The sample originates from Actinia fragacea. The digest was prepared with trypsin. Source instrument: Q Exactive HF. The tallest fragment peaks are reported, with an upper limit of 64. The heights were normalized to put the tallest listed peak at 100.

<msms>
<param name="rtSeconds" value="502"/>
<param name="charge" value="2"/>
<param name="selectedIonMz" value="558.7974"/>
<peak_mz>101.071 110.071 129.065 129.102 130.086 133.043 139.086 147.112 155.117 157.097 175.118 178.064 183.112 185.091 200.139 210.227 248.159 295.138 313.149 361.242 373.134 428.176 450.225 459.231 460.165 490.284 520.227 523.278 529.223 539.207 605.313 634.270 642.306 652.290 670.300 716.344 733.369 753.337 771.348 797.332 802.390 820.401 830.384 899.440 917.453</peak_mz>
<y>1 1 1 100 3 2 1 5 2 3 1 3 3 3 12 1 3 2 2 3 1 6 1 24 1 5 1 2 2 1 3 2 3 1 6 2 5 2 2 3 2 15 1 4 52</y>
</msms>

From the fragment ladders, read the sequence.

For precursor m/z 558.7974 and charge 2+: neutral mass 1115.580 Da.

y series, reading in from the C-terminus, initial value water plus a proton (19.018):
y1 147.112: +128.094 = K
y2 248.159: +101.047 = T
y3 361.242: +113.083 = L/I
y4 490.284: +129.042 = E
y5 605.313: +115.029 = D
y6 733.369: +128.056 = Q
y7 820.401: +87.032 = S
y8 917.453: +97.052 = P
Subtracting the last y ion from MH+: 199.13 = a gap that could be A + K

Together the steps give (199.13 Da)PSQDELTK, with each open stretch written as its mass. Any L could be I.

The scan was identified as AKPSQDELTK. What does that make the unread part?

The gap of 199.13 is AK, calculated 199.132.
Total: 1115.582 Da calculated, 1115.580 Da from the precursor.

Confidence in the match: 99%
Matched peaks: 101.07 -> immonium Q; 129.10 -> y1-H2O+; 130.09 -> y1-NH3+; 147.11 -> y1+; 157.10 -> PS-CO internal; 183.11 -> b2-NH3+; 185.09 -> PS internal; 200.14 -> b2+; 248.16 -> y2+; 295.14 -> PSQ-H2O internal; 313.15 -> PSQ internal; 361.24 -> y3+; 373.13 -> QDE internal; 428.18 -> PSQD internal; 450.23 -> y8-H2O++; 459.23 -> y8++; 460.17 -> SQDE internal; 490.28 -> y4+; 523.28 -> y9++; 605.31 -> y5+; 670.30 -> PSQDEL internal; 716.34 -> y6-NH3+; 733.37 -> y6+; 802.39 -> y7-H2O+; 820.40 -> y7+; 899.44 -> y8-H2O+; 917.45 -> y8+